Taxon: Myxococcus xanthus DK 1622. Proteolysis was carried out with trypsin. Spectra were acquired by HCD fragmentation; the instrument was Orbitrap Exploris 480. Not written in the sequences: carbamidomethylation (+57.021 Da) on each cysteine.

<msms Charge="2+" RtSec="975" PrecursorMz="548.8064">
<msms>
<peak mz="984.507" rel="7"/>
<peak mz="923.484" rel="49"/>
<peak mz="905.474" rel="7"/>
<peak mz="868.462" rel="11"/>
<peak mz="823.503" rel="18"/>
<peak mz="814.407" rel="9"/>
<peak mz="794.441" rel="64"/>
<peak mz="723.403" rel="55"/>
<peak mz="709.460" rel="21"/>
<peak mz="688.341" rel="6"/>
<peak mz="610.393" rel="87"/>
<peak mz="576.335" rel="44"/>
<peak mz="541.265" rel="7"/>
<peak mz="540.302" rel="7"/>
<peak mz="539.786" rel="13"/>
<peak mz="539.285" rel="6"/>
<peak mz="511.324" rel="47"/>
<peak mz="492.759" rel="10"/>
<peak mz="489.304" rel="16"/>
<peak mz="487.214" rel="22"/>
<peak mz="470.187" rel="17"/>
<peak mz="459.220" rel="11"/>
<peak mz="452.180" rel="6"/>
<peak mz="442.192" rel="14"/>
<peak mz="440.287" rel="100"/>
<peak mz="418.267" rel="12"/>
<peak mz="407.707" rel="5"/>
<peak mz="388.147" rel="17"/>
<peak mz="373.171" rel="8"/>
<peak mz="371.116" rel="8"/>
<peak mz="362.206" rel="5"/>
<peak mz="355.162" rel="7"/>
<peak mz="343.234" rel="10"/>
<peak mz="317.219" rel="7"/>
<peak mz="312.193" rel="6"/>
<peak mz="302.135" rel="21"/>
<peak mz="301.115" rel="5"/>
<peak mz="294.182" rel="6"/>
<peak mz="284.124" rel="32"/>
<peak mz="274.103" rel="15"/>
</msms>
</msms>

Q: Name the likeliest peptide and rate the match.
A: {"SGENVVAPPVK": "good"}

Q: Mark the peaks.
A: y3+ 343.23; y4+ 440.29; y5+ 511.32; y6+ 610.39; y7+ 709.46; y8+ 823.50; b3+ 274.10; b4+ 388.15; b5+ 487.21; b4-NH3+ 371.12; b5-NH3+ 470.19; a5+ 459.22; PPV internal 294.18; GEN internal 301.12